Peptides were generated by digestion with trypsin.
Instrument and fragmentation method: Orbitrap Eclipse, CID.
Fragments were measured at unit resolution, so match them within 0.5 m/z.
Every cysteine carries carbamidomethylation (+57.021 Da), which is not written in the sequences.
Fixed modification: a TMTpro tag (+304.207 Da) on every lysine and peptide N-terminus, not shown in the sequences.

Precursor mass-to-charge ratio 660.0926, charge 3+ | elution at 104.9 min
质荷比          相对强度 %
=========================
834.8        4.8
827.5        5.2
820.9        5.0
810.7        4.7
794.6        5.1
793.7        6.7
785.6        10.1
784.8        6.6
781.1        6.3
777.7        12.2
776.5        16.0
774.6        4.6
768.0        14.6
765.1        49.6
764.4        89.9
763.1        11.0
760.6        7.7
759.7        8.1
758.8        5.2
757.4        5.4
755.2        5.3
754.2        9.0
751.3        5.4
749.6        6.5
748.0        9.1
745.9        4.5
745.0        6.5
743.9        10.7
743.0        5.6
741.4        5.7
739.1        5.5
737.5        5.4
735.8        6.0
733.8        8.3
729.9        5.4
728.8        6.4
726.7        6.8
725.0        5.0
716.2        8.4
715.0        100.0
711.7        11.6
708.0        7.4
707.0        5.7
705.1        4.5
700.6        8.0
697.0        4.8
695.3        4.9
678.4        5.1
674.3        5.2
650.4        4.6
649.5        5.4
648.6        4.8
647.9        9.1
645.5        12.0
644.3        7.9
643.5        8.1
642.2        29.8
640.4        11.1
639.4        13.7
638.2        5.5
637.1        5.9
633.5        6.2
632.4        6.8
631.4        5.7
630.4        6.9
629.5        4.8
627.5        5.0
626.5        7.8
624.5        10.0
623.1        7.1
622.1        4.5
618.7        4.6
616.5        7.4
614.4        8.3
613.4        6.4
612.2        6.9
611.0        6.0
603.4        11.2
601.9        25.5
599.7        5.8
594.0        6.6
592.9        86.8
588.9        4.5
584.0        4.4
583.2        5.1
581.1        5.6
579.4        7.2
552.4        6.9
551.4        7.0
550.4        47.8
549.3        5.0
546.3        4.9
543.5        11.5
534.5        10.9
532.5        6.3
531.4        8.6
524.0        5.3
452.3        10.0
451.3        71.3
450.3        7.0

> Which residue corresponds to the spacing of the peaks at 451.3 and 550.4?
Measured gap 99.1 versus residue mass 99.1: a match to valine (V).

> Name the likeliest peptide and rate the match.
LIPSWTTVILVK
Confidence: 95%

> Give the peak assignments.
{"451.3": "y1", "452.3": "y1 M+1", "531.4": "b2", "550.4": "y2", "551.4": "y2 M+1", "592.9": "b8-18(2+)", "601.9": "b8(2+)", "645.5": "y3-18", "715.0": "b10(2+)", "764.4": "b11(2+)", "776.5": "y4"}

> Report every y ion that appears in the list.
y1, y2 and y4.

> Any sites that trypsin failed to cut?
Missed cleavages: none.

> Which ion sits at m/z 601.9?
m/z 601.9 corresponds to b8(2+), i.e. the first 8 residues (LIPSWTTV), charge 2+.